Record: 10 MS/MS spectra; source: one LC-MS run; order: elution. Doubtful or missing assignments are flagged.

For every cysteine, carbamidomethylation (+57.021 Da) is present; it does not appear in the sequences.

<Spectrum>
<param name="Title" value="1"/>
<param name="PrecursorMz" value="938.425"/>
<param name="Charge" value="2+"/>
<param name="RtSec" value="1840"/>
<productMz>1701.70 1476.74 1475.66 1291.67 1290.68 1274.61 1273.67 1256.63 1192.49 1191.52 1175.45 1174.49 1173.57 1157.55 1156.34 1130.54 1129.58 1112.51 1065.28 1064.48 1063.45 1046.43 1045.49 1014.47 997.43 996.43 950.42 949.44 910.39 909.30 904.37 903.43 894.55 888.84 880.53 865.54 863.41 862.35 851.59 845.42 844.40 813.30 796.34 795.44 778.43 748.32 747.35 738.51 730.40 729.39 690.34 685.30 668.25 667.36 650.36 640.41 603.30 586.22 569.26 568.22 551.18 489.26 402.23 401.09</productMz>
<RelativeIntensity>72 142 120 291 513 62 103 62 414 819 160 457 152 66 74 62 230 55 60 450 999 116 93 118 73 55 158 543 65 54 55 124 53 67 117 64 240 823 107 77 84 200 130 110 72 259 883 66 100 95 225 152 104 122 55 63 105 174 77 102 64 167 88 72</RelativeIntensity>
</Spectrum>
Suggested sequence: VGEN(deam)GQVQNSN(deam)GSNSNLR, 0.90
Peak identities:
| m/z | ion |
|---|---|
| 401.09 | b_4 |
| 402.23 | y_3 |
| 489.26 | y_4 |
| 568.22 | b_6-18 |
| 586.22 | b_6 |
| 603.30 | y_5 |
| 667.36 | b_7-18 |
| 685.30 | b_7 |
| 690.34 | y_6 |
| 729.39 | y_7-18 or y_14-18^2+ |
| 730.40 | y_7-17 |
| 738.51 | y_14^2+ |
| 747.35 | y_7 |
| 748.32 | y_7 iso1 |
| 795.44 | b_8-18 |
| 796.34 | b_8-17 |
| 813.30 | b_8 |
| 844.40 | y_8-18 |
| 862.35 | y_8 |
| 863.41 | y_8 iso1 |
| 888.84 | y_17^2+ |
| 909.30 | b_9-18 |
| 910.39 | b_9-17 |
| 949.44 | y_9 |
| 950.42 | y_9 iso1 |
| 996.43 | b_10-18 |
| 997.43 | b_10-17 |
| 1014.47 | b_10 |
| 1045.49 | y_10-18 |
| 1046.43 | y_10-17 |
| 1063.45 | y_10 |
| 1064.48 | y_10 iso1 |
| 1112.51 | b_11-17 |
| 1129.58 | b_11 |
| 1130.54 | b_11 iso1 |
| 1173.57 | y_11-18 |
| 1174.49 | y_11-17 |
| 1175.45 | y_11-17 iso1 |
| 1191.52 | y_11 |
| 1192.49 | y_11 iso1 |
| 1256.63 | b_13-17 |
| 1290.68 | y_12 |
| 1291.67 | y_12 iso1 |
| 1475.66 | y_14 |

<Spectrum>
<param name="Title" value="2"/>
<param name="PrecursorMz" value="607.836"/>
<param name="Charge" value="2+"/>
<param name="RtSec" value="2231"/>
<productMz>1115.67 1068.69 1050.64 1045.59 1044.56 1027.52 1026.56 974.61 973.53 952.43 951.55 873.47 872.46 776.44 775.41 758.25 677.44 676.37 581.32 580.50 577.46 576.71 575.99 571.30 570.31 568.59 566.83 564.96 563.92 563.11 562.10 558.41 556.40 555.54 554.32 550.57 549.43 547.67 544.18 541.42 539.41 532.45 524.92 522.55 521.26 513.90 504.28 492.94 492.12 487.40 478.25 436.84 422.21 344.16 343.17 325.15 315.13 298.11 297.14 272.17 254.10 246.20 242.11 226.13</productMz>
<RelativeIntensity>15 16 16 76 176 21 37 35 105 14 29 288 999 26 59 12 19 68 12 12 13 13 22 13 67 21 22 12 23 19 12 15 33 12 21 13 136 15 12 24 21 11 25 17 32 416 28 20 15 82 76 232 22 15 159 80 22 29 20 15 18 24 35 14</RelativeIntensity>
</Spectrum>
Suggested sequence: VAATPVATEEVK, 0.99
Peak identities:
| m/z | ion |
|---|---|
| 242.11 | b_3 |
| 246.20 | y_2 |
| 315.13 | a_4 |
| 325.15 | b_4-18 |
| 343.17 | b_4 |
| 422.21 | b_5-18 |
| 436.84 | y_8^2+ |
| 478.25 | y_9-18^2+ |
| 487.40 | y_9^2+ |
| 504.28 | y_4 |
| 513.90 | y_10-18^2+ |
| 521.26 | b_6-18 |
| 539.41 | b_6 |
| 549.43 | y_11-18^2+ |
| 676.37 | y_6 |
| 677.44 | y_6 iso1 |
| 775.41 | y_7 |
| 776.44 | y_7 iso1 |
| 872.46 | y_8 |
| 873.47 | y_8 iso1 |
| 951.55 | b_10-18 |
| 952.43 | b_10-18 iso1 |
| 973.53 | y_9 |
| 974.61 | y_9 iso1 |
| 1026.56 | y_10-18 |
| 1044.56 | y_10 |
| 1045.59 | y_10 iso1 |

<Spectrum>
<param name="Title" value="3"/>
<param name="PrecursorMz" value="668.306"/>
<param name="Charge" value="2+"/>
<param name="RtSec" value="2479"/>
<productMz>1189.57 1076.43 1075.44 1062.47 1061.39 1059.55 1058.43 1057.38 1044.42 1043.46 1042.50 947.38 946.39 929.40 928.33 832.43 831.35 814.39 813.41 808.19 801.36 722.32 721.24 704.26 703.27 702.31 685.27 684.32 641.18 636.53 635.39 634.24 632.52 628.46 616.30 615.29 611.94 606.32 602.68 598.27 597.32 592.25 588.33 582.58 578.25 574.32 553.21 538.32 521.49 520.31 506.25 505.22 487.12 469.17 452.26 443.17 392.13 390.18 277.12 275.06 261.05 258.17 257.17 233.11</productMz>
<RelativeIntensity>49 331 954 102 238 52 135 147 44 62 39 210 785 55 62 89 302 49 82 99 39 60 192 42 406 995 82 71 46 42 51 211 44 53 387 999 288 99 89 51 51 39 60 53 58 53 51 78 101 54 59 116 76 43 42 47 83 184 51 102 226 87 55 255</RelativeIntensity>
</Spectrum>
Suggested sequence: LFEDESPQDQK, 0.99
Peak identities:
| m/z | ion |
|---|---|
| 233.11 | a_2 |
| 257.17 | y_2-18 |
| 258.17 | y_2-17 |
| 261.05 | b_2 |
| 275.06 | y_2 |
| 390.18 | y_3 or b_3 |
| 487.12 | b_4-18 |
| 505.22 | b_4 |
| 538.32 | y_9^2+ |
| 597.32 | y_5-18 |
| 598.27 | y_5-17 |
| 611.94 | y_10^2+ |
| 615.29 | y_5 |
| 616.30 | y_5 iso1 |
| 634.24 | b_5 |
| 635.39 | b_5 iso1 |
| 684.32 | y_6-18 |
| 685.27 | y_6-17 |
| 702.31 | y_6 |
| 703.27 | y_6 iso1 |
| 721.24 | b_6 |
| 722.32 | b_6 iso1 |
| 813.41 | y_7-18 |
| 831.35 | y_7 |
| 832.43 | y_7 iso1 |
| 946.39 | y_8 |
| 947.38 | y_8 iso1 |
| 1043.46 | b_9-18 |
| 1057.38 | y_9-18 |
| 1061.39 | b_9 |
| 1062.47 | b_9 iso1 |
| 1075.44 | y_9 |
| 1076.43 | y_9 iso1 |
| 1189.57 | b_10 |

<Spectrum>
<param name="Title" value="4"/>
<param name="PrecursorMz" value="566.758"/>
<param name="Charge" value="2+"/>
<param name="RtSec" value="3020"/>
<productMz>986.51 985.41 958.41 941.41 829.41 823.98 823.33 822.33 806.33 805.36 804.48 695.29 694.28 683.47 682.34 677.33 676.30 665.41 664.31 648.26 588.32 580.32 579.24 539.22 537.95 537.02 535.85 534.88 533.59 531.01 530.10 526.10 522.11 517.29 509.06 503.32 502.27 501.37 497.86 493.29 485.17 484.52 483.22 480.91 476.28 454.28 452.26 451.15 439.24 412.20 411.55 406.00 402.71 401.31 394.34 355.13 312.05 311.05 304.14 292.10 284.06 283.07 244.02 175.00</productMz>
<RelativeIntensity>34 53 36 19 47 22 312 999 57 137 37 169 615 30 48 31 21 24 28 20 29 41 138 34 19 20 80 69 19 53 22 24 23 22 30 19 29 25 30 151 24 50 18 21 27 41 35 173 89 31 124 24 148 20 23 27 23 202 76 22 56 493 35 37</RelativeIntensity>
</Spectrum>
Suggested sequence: FYQDQFER, 0.99
Peak identities:
| m/z | ion |
|---|---|
| 175.00 | y_1 |
| 283.07 | a_2 |
| 304.14 | y_2 |
| 311.05 | b_2 |
| 402.71 | y_6-18^2+ |
| 411.55 | y_6^2+ |
| 439.24 | b_3 |
| 451.15 | y_3 |
| 452.26 | y_3 iso1 |
| 493.29 | y_7^2+ |
| 579.24 | y_4 |
| 580.32 | y_4 iso1 |
| 664.31 | b_5-18 |
| 676.30 | y_5-18 |
| 677.33 | y_5-17 |
| 682.34 | b_5 |
| 694.28 | y_5 |
| 695.29 | y_5 iso1 |
| 805.36 | y_6-17 |
| 806.33 | y_6-17 iso1 |
| 822.33 | y_6 |
| 823.33 | y_6 iso1 |
| 829.41 | b_6 |
| 958.41 | b_7 |
| 985.41 | y_7 |
| 986.51 | y_7 iso1 |

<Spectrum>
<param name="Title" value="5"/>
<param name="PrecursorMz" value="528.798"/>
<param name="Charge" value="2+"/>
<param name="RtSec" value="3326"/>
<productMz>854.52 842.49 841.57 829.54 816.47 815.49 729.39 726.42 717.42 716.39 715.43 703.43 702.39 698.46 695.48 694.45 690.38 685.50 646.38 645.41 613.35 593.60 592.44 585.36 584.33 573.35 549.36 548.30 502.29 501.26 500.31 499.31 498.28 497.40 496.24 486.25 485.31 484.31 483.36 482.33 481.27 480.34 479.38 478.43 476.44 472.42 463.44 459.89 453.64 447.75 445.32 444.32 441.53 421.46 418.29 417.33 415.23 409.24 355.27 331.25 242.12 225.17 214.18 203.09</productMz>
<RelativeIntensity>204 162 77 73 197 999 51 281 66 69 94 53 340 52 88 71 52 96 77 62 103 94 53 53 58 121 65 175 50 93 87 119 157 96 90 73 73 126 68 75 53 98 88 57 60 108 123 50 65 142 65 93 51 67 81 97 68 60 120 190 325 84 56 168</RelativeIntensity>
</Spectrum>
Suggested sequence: IQLEEIKPS, 0.99
Peak identities:
| m/z | ion |
|---|---|
| 203.09 | y_2 |
| 214.18 | a_2 |
| 225.17 | b_2-17 |
| 242.12 | b_2 |
| 331.25 | y_3 |
| 355.27 | b_3 |
| 444.32 | y_4 |
| 472.42 | y_8^2+ |
| 484.31 | b_4 |
| 573.35 | y_5 |
| 613.35 | b_5 |
| 698.46 | a_6 |
| 702.39 | y_6 |
| 703.43 | y_6 iso1 |
| 726.42 | b_6 |
| 815.49 | y_7 |
| 816.47 | y_7 iso1 |
| 854.52 | b_7 |

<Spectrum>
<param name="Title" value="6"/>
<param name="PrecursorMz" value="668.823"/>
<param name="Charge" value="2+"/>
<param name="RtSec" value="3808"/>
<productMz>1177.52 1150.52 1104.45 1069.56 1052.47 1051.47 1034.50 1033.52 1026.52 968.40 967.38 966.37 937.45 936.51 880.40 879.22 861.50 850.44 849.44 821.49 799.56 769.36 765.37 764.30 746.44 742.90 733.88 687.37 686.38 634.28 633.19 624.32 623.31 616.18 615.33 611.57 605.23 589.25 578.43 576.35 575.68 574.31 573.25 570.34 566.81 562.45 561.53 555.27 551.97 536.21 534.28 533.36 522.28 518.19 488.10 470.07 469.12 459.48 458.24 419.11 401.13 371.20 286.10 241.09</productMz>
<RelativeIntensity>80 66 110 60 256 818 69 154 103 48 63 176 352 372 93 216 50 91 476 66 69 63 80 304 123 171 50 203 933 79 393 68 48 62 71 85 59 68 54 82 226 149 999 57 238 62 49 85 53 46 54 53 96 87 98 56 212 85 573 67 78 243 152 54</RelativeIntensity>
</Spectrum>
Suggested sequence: DAVDSYIDSPVR, 0.99
Peak identities:
| m/z | ion |
|---|---|
| 286.10 | b_3 |
| 371.20 | y_3 |
| 401.13 | b_4 |
| 458.24 | y_4 |
| 488.10 | b_5 |
| 555.27 | y_5-18 |
| 566.81 | y_10-18^2+ |
| 573.25 | y_5 |
| 574.31 | y_5 iso1 |
| 575.68 | y_10^2+ |
| 611.57 | y_11^2+ |
| 623.31 | a_6 |
| 633.19 | b_6-18 |
| 634.28 | b_6-18 iso1 |
| 686.38 | y_6 |
| 687.37 | y_6 iso1 |
| 764.30 | b_7 |
| 765.37 | b_7 iso1 |
| 849.44 | y_7 |
| 850.44 | y_7 iso1 |
| 879.22 | b_8 |
| 880.40 | b_8 iso1 |
| 936.51 | y_8 |
| 966.37 | b_9 |
| 967.38 | b_9 iso1 |
| 1033.52 | y_9-18 |
| 1051.47 | y_9 |
| 1052.47 | y_9 iso1 |
| 1150.52 | y_10 |

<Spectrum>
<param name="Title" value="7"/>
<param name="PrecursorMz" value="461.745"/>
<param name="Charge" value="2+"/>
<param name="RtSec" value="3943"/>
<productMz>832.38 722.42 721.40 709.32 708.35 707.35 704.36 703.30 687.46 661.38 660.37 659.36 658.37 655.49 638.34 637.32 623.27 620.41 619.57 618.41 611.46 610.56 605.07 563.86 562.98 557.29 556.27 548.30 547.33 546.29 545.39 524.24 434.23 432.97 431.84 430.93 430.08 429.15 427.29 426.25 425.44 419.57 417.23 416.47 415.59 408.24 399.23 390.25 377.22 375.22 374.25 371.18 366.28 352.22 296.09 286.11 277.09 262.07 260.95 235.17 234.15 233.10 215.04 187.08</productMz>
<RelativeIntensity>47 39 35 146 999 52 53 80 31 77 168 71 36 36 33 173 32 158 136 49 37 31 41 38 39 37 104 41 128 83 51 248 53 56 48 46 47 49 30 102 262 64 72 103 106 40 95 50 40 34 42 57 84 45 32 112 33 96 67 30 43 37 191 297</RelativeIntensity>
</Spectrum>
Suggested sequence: TLAIFN(deam)DK, 0.95
Peak identities:
| m/z | ion |
|---|---|
| 187.08 | a_2 |
| 215.04 | b_2 |
| 262.07 | y_2 |
| 286.11 | b_3 |
| 377.22 | y_3 |
| 399.23 | b_4 |
| 524.24 | y_4 |
| 546.29 | b_5 |
| 637.32 | y_5 |
| 638.34 | y_5 iso1 |
| 661.38 | b_6 |
| 708.35 | y_6 |
| 709.32 | y_6 iso1 |

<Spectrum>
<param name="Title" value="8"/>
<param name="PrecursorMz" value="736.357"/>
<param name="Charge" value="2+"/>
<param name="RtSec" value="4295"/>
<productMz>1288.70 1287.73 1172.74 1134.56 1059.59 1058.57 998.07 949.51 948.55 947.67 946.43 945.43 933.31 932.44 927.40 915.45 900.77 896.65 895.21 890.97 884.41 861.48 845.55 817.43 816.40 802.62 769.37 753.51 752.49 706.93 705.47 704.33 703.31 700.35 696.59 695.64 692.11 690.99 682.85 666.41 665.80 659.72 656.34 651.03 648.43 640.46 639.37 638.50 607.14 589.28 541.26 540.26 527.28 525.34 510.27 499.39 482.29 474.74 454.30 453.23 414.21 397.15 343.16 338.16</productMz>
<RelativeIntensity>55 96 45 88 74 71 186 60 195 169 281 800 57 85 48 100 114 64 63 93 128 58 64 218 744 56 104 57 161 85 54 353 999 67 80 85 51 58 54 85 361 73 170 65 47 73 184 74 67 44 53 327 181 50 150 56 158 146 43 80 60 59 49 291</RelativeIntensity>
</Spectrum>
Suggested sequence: LADNLEIYSDYR, 0.99
Peak identities:
| m/z | ion |
|---|---|
| 338.16 | y_2 |
| 397.15 | b_4-17 |
| 414.21 | b_4 |
| 453.23 | y_3 |
| 499.39 | a_5 |
| 510.27 | b_5-17 |
| 527.28 | b_5 |
| 540.26 | y_4 |
| 541.26 | y_4 iso1 |
| 639.37 | b_6-17 |
| 640.46 | b_6-17 iso1 |
| 656.34 | b_6 |
| 703.31 | y_5 |
| 704.33 | y_5 iso1 |
| 752.49 | b_7-17 |
| 753.51 | b_7-17 iso1 |
| 769.37 | b_7 |
| 816.40 | y_6 |
| 817.43 | y_6 iso1 |
| 915.45 | b_8-17 |
| 927.40 | y_7-18 |
| 932.44 | b_8 |
| 933.31 | b_8 iso1 |
| 945.43 | y_7 |
| 946.43 | y_7 iso1 |
| 1058.57 | y_8 |
| 1134.56 | b_10 |
| 1287.73 | y_10 |
| 1288.70 | y_10 iso1 |

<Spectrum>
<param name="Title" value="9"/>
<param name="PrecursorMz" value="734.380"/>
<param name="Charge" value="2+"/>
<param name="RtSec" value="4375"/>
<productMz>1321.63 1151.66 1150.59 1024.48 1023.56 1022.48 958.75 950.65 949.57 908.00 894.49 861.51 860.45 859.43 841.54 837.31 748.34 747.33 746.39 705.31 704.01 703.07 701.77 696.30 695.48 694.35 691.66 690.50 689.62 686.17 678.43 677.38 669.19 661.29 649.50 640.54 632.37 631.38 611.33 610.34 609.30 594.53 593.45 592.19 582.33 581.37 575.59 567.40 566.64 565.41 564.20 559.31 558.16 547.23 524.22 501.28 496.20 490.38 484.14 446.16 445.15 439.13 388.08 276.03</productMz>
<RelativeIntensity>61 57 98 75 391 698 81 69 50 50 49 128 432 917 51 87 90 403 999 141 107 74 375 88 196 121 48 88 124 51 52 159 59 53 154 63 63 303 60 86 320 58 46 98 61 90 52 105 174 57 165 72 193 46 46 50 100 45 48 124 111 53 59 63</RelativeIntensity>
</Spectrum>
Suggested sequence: LGFQYIN(deam)GNEIAK, 0.98
Peak identities:
| m/z | ion |
|---|---|
| 446.16 | b_4 |
| 581.37 | a_5 |
| 592.19 | b_5-17 |
| 609.30 | b_5 |
| 610.34 | b_5 iso1 |
| 631.38 | y_6 |
| 632.37 | y_6 iso1 |
| 649.50 | y_11^2+ |
| 694.35 | a_6 |
| 705.31 | b_6-17 |
| 746.39 | y_7 |
| 747.33 | y_7 iso1 |
| 837.31 | b_7 |
| 841.54 | y_8-18 |
| 859.43 | y_8 |
| 860.45 | y_8 iso1 |
| 894.49 | b_8 |
| 1022.48 | y_9 |
| 1023.56 | y_9 iso1 |
| 1150.59 | y_10 |
| 1151.66 | y_10 iso1 |
| 1321.63 | b_12 |

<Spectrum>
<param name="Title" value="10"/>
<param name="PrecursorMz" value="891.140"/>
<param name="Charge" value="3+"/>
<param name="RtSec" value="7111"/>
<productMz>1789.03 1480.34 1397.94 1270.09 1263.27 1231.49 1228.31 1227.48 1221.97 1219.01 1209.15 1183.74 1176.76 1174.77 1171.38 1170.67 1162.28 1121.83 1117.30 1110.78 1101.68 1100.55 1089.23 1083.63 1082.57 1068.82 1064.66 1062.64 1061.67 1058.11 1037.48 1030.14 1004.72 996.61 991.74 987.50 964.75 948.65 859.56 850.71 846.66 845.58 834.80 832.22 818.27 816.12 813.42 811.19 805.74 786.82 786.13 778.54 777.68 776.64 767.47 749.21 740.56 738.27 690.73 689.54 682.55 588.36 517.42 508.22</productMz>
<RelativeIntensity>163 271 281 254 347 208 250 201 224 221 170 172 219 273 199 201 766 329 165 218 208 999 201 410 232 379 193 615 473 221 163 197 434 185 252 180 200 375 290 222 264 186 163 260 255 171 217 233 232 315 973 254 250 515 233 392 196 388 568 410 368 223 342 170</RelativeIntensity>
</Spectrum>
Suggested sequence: N(deam)LLDSNSDQIPSLVLGDLSTASVLAK, 0.30 or NLLDSNSDQ(deam)IPSLVLGDLSTASVLAK, 0.20 or NLLDSN(deam)SDQIPSLVLGDLSTASVLAK, 0.10 or other, 0.40
Peak identities for the leading candidate:
| m/z | ion |
|---|---|
| 517.42 | y_5 |
| 689.54 | y_7 |
| 740.56 | b_14-18^2+ |
| 749.21 | b_14^2+ |
| 776.64 | y_8 |
| 777.68 | y_8 iso1 |
| 786.13 | y_16^2+ |
| 834.80 | b_16^2+ |
| 948.65 | b_18^2+ |
| 1004.72 | y_10 |
| 1061.67 | y_11 |
| 1064.66 | y_21^2+ |
| 1083.63 | b_10-18 |
| 1121.83 | b_22^2+ |
| 1162.28 | b_23-18^2+ |
| 1170.67 | a_11 |
| 1171.38 | b_23^2+ |
| 1174.77 | y_12 |
| 1263.27 | b_25^2+ |

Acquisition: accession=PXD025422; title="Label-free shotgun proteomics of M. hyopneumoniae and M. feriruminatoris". The study covers Mesomycoplasma hyopneumoniae 232 and Mycoplasma feriruminatoris. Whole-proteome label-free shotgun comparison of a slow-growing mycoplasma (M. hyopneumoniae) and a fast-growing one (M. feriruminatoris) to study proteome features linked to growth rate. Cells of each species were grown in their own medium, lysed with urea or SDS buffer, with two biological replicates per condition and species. Washed cell pellets lysed in urea or SDS (FASP) buffer, reduced, alkylated, digested with Lys-C then trypsin, C18 desalted; nanoLC C18 120 min gradient on LTQ-Orbitrap Velos Pro, positive DDA top-20 CID. Experimental condition: strain: 232; material: cells; medium: Hayflick medium without glucose with 0.5% sodium pyruvate; time: 48 h growth. Enzyme: trypsin. Peptides were fragmented with CID and the spectra were recorded on LTQ Orbitrap Velos. Expect fragment mass errors of up to 0.5 m/z.